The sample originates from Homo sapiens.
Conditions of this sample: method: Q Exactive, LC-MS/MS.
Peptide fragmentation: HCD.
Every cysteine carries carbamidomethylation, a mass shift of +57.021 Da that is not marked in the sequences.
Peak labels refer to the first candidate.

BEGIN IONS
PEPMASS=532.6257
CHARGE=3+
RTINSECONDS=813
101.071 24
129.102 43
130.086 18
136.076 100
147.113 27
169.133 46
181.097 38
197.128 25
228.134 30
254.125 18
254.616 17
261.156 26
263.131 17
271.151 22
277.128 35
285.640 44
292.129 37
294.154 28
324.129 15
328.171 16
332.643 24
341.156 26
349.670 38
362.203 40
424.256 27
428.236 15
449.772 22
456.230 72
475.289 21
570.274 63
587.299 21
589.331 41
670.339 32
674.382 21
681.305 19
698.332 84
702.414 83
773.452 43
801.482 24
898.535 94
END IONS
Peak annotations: 147.113 is y1; 261.156 is y2; 362.203 is y3; 475.289 is y4; 589.331 is y5; 702.414 is y6; 801.482 is y7; 898.535 is y8; 449.772 is y8^2+; 271.151 is b2; 328.171 is b3; 456.230 is b4; 570.274 is b5; 285.640 is b5^2+; 698.332 is b6; 349.670 is b6^2+; 129.102 is y1-H2O; 130.086 is y1-NH3; 254.125 is b2-NH3; 277.128 is b5-NH3^2+; 681.305 is b6-NH3; 341.156 is b6-NH3^2+; 428.236 is a4; 670.339 is a6; 169.133 is PV-CO internal; 197.128 is PV internal; 228.134 is LN internal; 424.256 is PVLN internal; 101.071 is immonium Q
Suggested sequence: NRGQNQPVLNITNK - 0.99
Modified residues: none
Formula: C66H114N24O22
Theoretical neutral mass: 1594.8540 Da
Precursor mass error: +0.8 ppm
Source protein: Carbamoyl-phosphate synthase [ammonia], mitochondrial (CPS1, P31327)
Organism: Homo sapiens
Precursor neutral mass: 1594.855 Da
Order not shown by the fragments: N1-R2